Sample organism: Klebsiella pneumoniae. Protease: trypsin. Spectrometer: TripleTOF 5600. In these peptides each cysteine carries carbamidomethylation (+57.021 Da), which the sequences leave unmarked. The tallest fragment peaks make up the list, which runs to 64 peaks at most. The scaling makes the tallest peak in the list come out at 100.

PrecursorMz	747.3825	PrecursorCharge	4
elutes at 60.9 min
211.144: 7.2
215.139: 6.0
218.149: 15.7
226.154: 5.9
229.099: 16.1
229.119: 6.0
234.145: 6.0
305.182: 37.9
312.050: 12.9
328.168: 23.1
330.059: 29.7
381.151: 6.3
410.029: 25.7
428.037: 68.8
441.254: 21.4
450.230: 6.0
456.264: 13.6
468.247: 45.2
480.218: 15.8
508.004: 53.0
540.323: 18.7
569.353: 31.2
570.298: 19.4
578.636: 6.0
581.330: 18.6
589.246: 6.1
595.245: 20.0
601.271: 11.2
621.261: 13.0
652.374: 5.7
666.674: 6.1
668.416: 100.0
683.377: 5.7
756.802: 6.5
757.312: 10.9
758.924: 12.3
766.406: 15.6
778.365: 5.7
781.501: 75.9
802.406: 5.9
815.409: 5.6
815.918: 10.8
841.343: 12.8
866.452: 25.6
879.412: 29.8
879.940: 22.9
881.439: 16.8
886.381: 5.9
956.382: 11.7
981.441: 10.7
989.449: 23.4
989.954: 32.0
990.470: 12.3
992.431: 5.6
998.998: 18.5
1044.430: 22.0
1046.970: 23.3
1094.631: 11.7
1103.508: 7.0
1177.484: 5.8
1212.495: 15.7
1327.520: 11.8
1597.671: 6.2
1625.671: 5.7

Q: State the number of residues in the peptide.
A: Number of residues: 26.

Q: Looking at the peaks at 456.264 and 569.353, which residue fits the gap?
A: Taking the difference yields 113.089, in agreement with leucine or isoleucine (L/I), residue mass 113.084.

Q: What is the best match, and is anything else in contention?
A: KPMVLVILDGYGYREDQQDNAIYSAK
P(correct): 0.99

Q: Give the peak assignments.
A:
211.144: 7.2 ?
215.139: 6.0 ?
218.149: 15.7 y2
226.154: 5.9 b2
229.099: 16.1 int. PM
229.119: 6.0 int. LD
234.145: 6.0 ?
305.182: 37.9 y3
312.050: 12.9 ?
328.168: 23.1 int. PMV
330.059: 29.7 ?
381.151: 6.3 ?
410.029: 25.7 ?
428.037: 68.8 ?
441.254: 21.4 int. PMVL
450.230: 6.0 y4-H2O
456.264: 13.6 b4
468.247: 45.2 y4
480.218: 15.8 ?
508.004: 53.0 ?
540.323: 18.7 int. PMVLV
569.353: 31.2 b5
570.298: 19.4 ?
578.636: 6.0 ?
581.330: 18.6 y5
589.246: 6.1 ?
595.245: 20.0 ?
601.271: 11.2 ?
621.261: 13.0 ?
652.374: 5.7 y6
666.674: 6.1 ?
668.416: 100.0 b6
683.377: 5.7 ?
756.802: 6.5 ?
757.312: 10.9 ?
758.924: 12.3 ?
766.406: 15.6 y7
778.365: 5.7 ?
781.501: 75.9 b7
802.406: 5.9 ?
815.409: 5.6 ?
815.918: 10.8 ?
841.343: 12.8 ?
866.452: 25.6 ?
879.412: 29.8 y15++
879.940: 22.9 ?
881.439: 16.8 y8
886.381: 5.9 ?
956.382: 11.7 ?
981.441: 10.7 ?
989.449: 23.4 y17++
989.954: 32.0 y17++ 13C
990.470: 12.3 ?
992.431: 5.6 ?
998.998: 18.5 ?
1044.430: 22.0 ?
1046.970: 23.3 y18++
1094.631: 11.7 ?
1103.508: 7.0 y19++
1177.484: 5.8 ?
1212.495: 15.7 ?
1327.520: 11.8 ?
1597.671: 6.2 ?
1625.671: 5.7 ?

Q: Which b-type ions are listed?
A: b2, b4, b5, b6 and b7.